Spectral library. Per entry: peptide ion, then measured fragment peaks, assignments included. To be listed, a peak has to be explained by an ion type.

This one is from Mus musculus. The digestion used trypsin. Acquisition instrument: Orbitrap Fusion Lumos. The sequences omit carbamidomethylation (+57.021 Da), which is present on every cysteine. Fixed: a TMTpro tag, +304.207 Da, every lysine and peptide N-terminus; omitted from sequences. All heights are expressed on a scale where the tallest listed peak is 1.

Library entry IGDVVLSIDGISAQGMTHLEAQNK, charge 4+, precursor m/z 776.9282
110.071/0.11 (H immonium)
173.128/0.11 (internal LS-28)
186.087/0.07 (internal QG)
201.123/0.12 (internal LS)
229.118/0.05 (internal ID)
286.138/0.08 (internal IDG)
305.214/0.18 (tag ion)
390.303/0.05 (a1)
418.298/0.18 (b1)
451.320/0.84 (y1)
565.363/0.18 (y2)
590.347/0.44 (b3)
661.421/0.06 (a4)
689.415/0.99 (b4)
693.420/0.08 (y3)
764.459/0.20 (y4)
788.484/1.00 (b5)
893.500/0.17 (y5)
901.568/0.22 (b6)
970.588/0.35 (b7-18)
988.599/0.10 (b7)
1006.584/0.16 (y6)
1143.644/0.16 (y7)
1543.789/0.05 (y11-17)
1631.851/0.07 (y12)
1718.878/0.19 (y13)
Match probability: 99%